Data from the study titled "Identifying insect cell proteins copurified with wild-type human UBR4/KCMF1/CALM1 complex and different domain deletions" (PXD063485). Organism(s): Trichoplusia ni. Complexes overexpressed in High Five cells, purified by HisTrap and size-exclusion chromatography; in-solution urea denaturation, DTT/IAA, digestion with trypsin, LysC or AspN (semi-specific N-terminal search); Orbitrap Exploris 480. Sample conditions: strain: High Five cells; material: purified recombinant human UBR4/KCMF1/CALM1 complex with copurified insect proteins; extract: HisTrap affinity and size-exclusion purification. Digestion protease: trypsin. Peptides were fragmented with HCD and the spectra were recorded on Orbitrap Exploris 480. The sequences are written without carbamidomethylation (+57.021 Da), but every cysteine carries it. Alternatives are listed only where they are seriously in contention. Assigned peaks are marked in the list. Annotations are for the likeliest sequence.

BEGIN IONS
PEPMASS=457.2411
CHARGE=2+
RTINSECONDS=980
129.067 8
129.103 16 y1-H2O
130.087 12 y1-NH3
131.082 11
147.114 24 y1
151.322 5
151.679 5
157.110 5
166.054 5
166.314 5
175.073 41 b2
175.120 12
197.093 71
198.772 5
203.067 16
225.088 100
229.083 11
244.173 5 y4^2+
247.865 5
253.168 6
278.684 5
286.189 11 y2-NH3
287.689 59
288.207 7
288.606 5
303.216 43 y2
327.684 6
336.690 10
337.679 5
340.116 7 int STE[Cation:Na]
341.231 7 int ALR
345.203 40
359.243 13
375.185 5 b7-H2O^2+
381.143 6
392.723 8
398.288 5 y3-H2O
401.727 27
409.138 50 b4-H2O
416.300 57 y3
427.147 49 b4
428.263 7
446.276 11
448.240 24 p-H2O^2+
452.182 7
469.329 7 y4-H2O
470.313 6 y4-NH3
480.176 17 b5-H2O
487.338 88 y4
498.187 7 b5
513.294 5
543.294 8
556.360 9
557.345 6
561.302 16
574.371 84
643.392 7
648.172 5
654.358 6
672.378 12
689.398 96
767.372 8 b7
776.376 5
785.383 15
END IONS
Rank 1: SSTEALRK with a sodium ion in place of a proton (+21.982 Da) (unlocalised) (confidence 90%)
Species: Trichoplusia ni; Observed mass: 912.468 Da